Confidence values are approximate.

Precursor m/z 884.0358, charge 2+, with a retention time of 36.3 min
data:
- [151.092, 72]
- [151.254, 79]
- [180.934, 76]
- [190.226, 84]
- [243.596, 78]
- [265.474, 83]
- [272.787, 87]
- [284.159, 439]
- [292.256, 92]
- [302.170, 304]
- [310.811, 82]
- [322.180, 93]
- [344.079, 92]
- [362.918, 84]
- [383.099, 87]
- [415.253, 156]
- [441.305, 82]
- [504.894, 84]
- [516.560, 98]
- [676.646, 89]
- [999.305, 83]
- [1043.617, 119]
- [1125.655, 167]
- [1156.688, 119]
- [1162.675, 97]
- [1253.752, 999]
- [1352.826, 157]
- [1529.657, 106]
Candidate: STIIVPILITRPASTGK
Confidence in the match: 0.90
Molecular formula: C80H143N21O23
Source protein: Uncharacterized protein (Fjoh_3246, A5FEV3)
Position in protein: 1324-1340
Neutral mass: 1766.057 Da
Peak labels: b3-H2O = 284.159; b3 = 302.170; b4 = 415.253; int. ILIT = 441.305; y10 = 1043.617; y12 = 1253.752; y13 = 1352.826

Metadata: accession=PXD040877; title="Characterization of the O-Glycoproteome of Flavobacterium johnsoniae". The analysed material came from Flavobacterium johnsoniae UW101. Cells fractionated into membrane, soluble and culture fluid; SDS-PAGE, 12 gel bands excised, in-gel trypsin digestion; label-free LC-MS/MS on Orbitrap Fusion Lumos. Sample conditions: strain: UW101; material: soluble fraction; extract: SDS-PAGE gel bands, trypsin digest. Enzymatic digestion was performed using trypsin. Run on Orbitrap Fusion Lumos.